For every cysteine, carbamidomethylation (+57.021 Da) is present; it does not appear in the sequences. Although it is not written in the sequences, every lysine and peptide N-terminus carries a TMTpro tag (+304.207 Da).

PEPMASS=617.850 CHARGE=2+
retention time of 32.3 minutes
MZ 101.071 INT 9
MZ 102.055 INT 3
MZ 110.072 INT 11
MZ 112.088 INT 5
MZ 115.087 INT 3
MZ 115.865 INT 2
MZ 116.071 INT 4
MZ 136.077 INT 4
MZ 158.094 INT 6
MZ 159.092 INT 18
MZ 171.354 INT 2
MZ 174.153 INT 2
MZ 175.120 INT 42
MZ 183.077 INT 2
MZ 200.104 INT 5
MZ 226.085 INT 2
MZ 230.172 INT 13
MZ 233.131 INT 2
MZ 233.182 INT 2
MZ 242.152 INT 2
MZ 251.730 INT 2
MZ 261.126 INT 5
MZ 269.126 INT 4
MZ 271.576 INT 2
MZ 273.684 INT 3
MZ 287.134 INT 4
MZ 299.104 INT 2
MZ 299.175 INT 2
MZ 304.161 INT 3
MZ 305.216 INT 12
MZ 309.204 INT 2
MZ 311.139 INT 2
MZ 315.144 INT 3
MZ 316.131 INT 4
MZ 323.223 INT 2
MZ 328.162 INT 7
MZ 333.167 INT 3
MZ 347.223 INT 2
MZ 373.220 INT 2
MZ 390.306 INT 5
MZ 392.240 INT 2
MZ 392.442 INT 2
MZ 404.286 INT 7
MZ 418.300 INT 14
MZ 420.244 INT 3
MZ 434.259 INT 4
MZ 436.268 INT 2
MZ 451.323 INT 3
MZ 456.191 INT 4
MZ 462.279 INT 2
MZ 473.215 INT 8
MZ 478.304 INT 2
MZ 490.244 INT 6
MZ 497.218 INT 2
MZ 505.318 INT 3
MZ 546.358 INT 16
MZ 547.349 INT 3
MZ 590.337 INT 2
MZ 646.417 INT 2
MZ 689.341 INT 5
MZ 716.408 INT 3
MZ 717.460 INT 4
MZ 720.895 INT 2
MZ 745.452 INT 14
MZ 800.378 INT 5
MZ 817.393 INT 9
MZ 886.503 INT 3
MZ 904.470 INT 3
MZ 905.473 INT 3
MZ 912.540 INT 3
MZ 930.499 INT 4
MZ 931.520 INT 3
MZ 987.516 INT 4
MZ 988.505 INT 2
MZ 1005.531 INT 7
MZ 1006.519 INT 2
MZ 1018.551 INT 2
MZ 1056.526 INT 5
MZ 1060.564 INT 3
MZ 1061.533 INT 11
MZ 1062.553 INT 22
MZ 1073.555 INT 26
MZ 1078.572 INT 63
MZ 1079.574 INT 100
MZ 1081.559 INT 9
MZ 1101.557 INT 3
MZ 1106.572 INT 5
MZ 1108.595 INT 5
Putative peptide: LQAQWER
Confidence in the match: fairly high
Modifications: only the fixed ones | Calculated mass: 1233.6791 Da | Matched intensity: 32% | Cleavages seen: 5 of 6
Ion assignments: [(101.071, "imm Q"), (102.055, "imm E"), (112.088, "imm R-NH3"), (158.094, "y(1)-NH3"), (159.092, "imm W"), (175.120, "y(1)"), (287.134, "y(2)-NH3"), (304.161, "y(2)"), (305.216, "whole tag"), (328.162, "int. QAQ"), (390.306, "a(1)"), (418.300, "b(1)"), (473.215, "y(3)-NH3"), (490.244, "y(3)"), (546.358, "b(2)"), (689.341, "y(5)"), (717.460, "a(4)"), (745.452, "b(4)"), (800.378, "y(6)-NH3"), (817.393, "y(6)"), (931.520, "b(5)"), (1060.564, "b(6)")]

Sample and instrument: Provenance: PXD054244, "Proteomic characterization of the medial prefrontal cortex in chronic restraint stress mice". The sample was taken from Mus musculus. Recorded for this sample: material: medial prefrontal cortex. The proteins had been digested by trypsin. The instrument in this experiment was Orbitrap Fusion Lumos.